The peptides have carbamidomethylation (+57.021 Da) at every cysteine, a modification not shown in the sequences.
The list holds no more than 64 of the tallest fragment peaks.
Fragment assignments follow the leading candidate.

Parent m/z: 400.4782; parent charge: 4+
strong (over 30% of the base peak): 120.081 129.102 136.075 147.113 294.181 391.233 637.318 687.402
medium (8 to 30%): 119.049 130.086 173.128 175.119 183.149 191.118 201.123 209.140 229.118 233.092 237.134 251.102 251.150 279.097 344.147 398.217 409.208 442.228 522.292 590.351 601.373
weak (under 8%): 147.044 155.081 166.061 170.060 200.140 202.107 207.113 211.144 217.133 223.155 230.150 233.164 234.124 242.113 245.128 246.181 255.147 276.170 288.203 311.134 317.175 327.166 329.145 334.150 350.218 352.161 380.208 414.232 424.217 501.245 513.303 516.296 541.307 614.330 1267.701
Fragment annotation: 120.081 immonium F; 129.102 y1-H2O+; 130.086 y1-NH3+; 147.113 y1+; 191.118 a2+; 242.113 internal-PGS; 246.181 y2+; 329.145 internal-PGSS; 350.218 internal-LHV; 352.161 internal-HVD; 398.217 internal-FLH; 442.228 internal-DTKP; 516.296 y10++; 590.351 y6+; 687.402 y7+; 1267.701 y12+
Likeliest peptide: AFLHVDTKPGSSLVK (confidence 0.90)
Elemental formula: C73H119N19O21 | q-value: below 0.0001 | From protein: Putative universal stress protein (G4VIW9) | Residues whose order the peaks leave open: A1-L3, H4-V5, D6-K8, G10-L13

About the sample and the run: The sample was taken from Schistosoma mansoni. Conditions of this sample: material: male head; time: adult, 45 days after mouse infection; sex: male. Peptides were produced with trypsin as the protease.